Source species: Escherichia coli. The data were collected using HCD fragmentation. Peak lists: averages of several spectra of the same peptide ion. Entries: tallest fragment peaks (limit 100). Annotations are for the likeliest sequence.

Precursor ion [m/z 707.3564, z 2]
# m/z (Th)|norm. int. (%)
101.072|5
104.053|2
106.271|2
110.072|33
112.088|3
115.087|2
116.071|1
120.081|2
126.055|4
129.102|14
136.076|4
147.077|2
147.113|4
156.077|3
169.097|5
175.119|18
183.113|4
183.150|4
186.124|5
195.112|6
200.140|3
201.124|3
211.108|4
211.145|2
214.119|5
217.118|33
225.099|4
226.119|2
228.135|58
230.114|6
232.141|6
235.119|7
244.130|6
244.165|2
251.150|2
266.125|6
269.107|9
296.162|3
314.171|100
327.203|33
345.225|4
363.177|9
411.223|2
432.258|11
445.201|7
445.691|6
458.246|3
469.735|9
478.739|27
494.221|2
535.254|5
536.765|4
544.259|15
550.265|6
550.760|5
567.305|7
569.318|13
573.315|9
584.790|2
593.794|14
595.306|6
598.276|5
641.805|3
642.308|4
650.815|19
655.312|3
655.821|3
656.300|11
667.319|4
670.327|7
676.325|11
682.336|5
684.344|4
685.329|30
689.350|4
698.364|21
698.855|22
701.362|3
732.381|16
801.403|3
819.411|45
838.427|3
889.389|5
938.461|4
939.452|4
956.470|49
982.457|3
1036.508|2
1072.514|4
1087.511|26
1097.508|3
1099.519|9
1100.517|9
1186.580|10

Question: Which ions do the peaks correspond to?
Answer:
  104.053 imm(M)
  110.072 imm(H)
  112.088 imm(R-17)
  136.076 imm(Y)
  175.119 y1
  183.113 int. SL-18
  186.124 int. NV-28
  200.140 a2
  201.124 int. SL
  211.108 b2-17
  214.119 int. NV
  225.099 int. HS
  228.135 b2
  232.141 y2
  269.107 int. MH
  327.203 b3
  345.225 y3
  432.258 y4
  458.246 b4
  469.735 y8-18^2
  478.739 y8^2
  535.254 b9^2
  544.259 y9^2
  567.305 a5
  569.318 y5
  584.790 y10-18^2
  593.794 y10^2
  595.306 b5
  641.805 y11-18^2
  642.308 y11-17^2
  650.815 y11^2
  682.336 b6
  732.381 y6
  801.403 y7-18
  819.411 y7
  938.461 y8-18
  939.452 y8-17
  956.470 y8
  982.457 b8
  1087.511 y9
  1186.580 y10

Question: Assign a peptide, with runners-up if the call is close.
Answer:
1) INVMHSYHSLGR: 99%